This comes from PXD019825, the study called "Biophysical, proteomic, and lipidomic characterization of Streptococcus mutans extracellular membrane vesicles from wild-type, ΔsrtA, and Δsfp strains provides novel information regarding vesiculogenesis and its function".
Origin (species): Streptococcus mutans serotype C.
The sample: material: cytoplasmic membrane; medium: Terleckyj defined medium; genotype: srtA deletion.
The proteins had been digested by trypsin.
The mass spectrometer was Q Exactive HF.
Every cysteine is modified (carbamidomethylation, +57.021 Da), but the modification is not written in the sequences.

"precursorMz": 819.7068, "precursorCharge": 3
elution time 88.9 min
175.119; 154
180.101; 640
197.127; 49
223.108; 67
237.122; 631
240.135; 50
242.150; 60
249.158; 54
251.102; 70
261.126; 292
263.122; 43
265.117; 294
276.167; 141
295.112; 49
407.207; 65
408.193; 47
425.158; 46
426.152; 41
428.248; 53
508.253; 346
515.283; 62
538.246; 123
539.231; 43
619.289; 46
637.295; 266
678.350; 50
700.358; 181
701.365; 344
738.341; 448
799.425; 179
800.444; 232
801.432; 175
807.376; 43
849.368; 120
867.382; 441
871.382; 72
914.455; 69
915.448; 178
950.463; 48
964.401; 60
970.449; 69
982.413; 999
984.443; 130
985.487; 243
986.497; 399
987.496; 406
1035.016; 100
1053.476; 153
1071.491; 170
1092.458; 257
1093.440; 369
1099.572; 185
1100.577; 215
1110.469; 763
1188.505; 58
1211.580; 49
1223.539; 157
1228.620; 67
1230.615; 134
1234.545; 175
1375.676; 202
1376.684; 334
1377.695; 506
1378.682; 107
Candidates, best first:
1. TYYEKN(deam)AISYLQDETETMTR (prob. 0.80)
2. anything else (prob. 0.20)
Ions assigned: 175.12 -> y1 | 223.11 -> internal SY-CO | 237.12 -> a2 | 242.15 -> internal LQ | 251.10 -> internal SY | 265.12 -> b2 | 276.17 -> y2 | 407.21 -> y3 | 428.25 -> internal KN(deam)AI | 508.25 -> y4 | 619.29 -> y5-H2O | 637.30 -> y5 | 738.34 -> y6 | 849.37 -> y7-H2O | 867.38 -> y7 | 871.38 -> b7 | 964.40 -> y8-H2O | 982.41 -> y8 | 1053.48 -> b9-H2O | 1071.49 -> b9 | 1092.46 -> y9-H2O | 1093.44 -> y9-NH3 | 1110.47 -> y9 | 1223.54 -> y10 | 1234.55 -> b10